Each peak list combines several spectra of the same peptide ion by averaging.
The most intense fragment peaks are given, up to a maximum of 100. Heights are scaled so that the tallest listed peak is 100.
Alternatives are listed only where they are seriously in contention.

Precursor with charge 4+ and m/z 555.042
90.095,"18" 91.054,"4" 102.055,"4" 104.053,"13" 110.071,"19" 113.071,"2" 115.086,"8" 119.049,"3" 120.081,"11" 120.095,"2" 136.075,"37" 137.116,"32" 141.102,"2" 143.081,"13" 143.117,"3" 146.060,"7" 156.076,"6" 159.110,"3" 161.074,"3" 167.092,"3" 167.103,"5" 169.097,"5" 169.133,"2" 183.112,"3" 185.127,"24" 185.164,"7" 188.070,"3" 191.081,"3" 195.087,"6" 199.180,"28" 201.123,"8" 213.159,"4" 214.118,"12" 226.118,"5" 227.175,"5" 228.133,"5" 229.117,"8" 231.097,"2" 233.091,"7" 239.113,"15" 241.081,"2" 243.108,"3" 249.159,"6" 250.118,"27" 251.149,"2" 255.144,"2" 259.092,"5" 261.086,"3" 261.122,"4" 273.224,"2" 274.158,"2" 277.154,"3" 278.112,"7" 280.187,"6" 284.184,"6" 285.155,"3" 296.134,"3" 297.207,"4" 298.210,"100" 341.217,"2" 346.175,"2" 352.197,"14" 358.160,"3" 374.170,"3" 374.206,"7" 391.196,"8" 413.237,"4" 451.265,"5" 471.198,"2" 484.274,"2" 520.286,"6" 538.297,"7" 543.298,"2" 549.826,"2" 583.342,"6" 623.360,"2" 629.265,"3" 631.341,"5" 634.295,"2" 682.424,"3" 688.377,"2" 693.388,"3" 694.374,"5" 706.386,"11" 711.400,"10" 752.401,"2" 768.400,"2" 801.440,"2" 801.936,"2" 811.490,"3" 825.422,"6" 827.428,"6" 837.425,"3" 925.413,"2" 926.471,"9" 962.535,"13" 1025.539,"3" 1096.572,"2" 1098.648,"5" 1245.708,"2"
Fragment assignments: 185.127 (y1 +R[Label:13C(6)15N(4)]), 298.210 (y2 +I), 413.237 (y3 +D), 484.274 (y4 +A), 631.341 (y5 +F), 768.400 (y6 +H), 825.422 (y7 +G), 926.471 (y8 +T), 1025.539 (y9 +V), 1096.572 (y10 +A), 239.113 (b2 +TH), 352.197 (b3 +L), 451.265 (b4 +V), 538.297 (b5 +S), 706.386 (b7 +PA), 837.425 (b8 +M), 520.286 (b5-18), 688.377 (b7-18), 214.118 (int AAA), 285.155 (int AAAA), 296.134 (int TGH), 471.198 (int HFAD), 104.053 (Imm-M), 110.071 (Imm-H), 120.081 (Imm-F)
Candidate peptides:
* THLVSPAMAAAAAVTGHFADIR[Label:13C(6)15N(4)]: 0.99
Modifications: a heavy SILAC label on R22 | Theoretical neutral mass: 2216.1400 Da | Intensity explained: 39% | Bond coverage: 16 of 21 | From protein: 3-isopropylmalate dehydratase large subunit (leuC, P0A6A6) | Order not shown by the fragments: T1-H2, P6-A7

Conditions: The sample is from Escherichia coli. MS/MS fragmentation: HCD.